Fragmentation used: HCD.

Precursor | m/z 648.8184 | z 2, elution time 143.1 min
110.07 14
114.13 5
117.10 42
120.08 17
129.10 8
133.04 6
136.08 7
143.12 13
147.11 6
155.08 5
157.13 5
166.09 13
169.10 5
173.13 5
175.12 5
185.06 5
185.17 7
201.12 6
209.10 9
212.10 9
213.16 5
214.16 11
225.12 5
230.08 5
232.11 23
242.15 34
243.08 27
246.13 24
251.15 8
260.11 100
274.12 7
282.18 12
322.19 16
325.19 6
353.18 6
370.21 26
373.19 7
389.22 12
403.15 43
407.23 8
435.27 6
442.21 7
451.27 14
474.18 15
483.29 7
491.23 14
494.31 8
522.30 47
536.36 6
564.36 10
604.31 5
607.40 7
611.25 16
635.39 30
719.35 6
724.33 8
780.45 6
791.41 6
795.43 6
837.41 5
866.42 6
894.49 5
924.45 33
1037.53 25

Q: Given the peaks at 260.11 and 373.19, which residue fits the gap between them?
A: The gap is 113.08, which matches leucine or isoleucine (L/I), residue mass 113.08.

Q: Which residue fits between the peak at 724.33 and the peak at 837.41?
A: Delta = 113.08; match: leucine or isoleucine (L/I) (residue mass 113.08).

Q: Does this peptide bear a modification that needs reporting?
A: Yes, as follows: carbamidomethylation on C2.

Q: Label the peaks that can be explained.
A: y4 403.15 | y5 +A 474.18 | y6 +H 611.25 | y7 +L 724.33 | y8 +I 837.41 | y9 +S 924.45 | y10 +I 1037.53 | b2 +VC[+57.0215] 260.11 | b3 +I 373.19 | b8 894.49 | b4-H2O 442.21 | a2 232.11 | internal-LHA 322.19 | internal-ILHA 435.27 | internal-SILH 451.27 | imm H 110.07 | imm C(cam) 133.04

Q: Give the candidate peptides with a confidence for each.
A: VC[+57.0215]ISILHAPGDD (0.99)

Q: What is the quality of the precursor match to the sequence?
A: theoretical_mz=648.8163; error=+3.3 ppm.

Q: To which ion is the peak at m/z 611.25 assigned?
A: The ion y6 gives the peak at m/z 611.25; it corresponds to the last 6 residues (HAPGDD), charge 1+.

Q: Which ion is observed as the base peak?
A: The peak at m/z 260.11 belongs to b2, i.e. the first 2 residues (VC), charge 1+.

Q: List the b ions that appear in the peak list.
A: b2, b3 and b8.